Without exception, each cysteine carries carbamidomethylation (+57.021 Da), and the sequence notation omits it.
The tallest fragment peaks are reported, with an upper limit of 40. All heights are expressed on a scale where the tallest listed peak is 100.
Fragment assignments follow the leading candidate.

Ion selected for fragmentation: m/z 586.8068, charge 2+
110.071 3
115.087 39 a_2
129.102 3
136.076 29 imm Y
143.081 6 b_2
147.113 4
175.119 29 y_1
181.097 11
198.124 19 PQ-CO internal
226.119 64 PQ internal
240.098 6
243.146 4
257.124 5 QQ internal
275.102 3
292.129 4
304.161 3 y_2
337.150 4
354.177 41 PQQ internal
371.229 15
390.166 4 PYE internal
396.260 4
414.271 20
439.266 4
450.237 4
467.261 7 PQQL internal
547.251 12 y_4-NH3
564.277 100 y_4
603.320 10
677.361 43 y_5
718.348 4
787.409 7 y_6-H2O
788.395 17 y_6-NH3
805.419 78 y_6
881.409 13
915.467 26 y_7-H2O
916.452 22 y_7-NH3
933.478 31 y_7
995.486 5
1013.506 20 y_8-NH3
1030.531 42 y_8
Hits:
1. AAPQQLPYER, 0.99
Mods: none | Elemental formula: C52H81N15O16 | Mass error: +0.4 ppm | Bond coverage: 7 of 9 | Protein: RNA-binding protein 4.1 isoform X1 (LOC118275408, A0A2H1V535) | Position in protein: 226-235 | Protein's organism: Spodoptera frugiperda | Observed mass: 1171.599 Da | Order taken from the database: P7-Y8

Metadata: The study covers Spodoptera frugiperda and Trichoplusia ni. The sample: strain: Sf21; material: cells; extract: tryptic peptides, high pH reversed-phase prefractionated; method: MaxQuant Andromeda peak list, HCD FTMS. Protease: trypsin. The peak lists were processed by MaxQuant, which moves fragments of known charge to their 1+ m/z.